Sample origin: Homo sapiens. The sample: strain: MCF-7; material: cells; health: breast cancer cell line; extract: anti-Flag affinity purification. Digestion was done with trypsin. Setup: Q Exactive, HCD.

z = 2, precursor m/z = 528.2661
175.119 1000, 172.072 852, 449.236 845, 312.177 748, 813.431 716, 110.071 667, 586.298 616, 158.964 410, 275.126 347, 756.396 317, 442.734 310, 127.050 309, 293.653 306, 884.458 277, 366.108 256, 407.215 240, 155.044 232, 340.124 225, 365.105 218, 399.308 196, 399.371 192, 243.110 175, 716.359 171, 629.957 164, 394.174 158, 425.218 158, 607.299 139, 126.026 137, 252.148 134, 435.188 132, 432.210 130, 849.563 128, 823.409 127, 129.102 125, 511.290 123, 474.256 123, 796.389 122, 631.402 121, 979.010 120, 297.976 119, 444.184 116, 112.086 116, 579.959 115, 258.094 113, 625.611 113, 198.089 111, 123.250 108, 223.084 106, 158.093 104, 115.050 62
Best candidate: GNAGGLHHHR, confident
Modified residues: none
Elemental formula: C43H66N20O12
Error: +0.7 ppm
Matched intensity: 64%
From protein: Large ribosomal subunit protein uL15 (RPL27A, P46776)
Residues the ladder does not order: G1-N2, G5-L6
Explained peaks:
175.119 1000 "y1", 172.072 852 "b2", 449.236 845 "y3", 312.177 748 "y2", 813.431 716 "y7", 110.071 667 "immonium H", 586.298 616 "y4", 158.964 410 "?", 275.126 347 "internal-HH", 756.396 317 "y6", 442.734 310 "y8^2", 127.050 309 "?", 293.653 306 "?", 884.458 277 "y8", 366.108 256 "?", 407.215 240 "y7^2", 155.044 232 "b2-NH3", 340.124 225 "b5-NH3", 365.105 218 "?", 399.308 196 "?", 399.371 192 "?", 243.110 175 "b3", 716.359 171 "?", 629.957 164 "?", 394.174 158 "?", 425.218 158 "?", 607.299 139 "b7", 126.026 137 "?", 252.148 134 "?", 435.188 132 "?", 432.210 130 "y3-NH3", 849.563 128 "?", 823.409 127 "?", 129.102 125 "?", 511.290 123 "?", 474.256 123 "?", 796.389 122 "y7-NH3", 631.402 121 "?", 979.010 120 "?", 297.976 119 "?", 444.184 116 "?", 112.086 116 "immonium R-NH3", 579.959 115 "?", 258.094 113 "?", 625.611 113 "?", 198.089 111 "?", 123.250 108 "?", 223.084 106 "?", 158.093 104 "y1-NH3", 115.050 62 "internal-GG"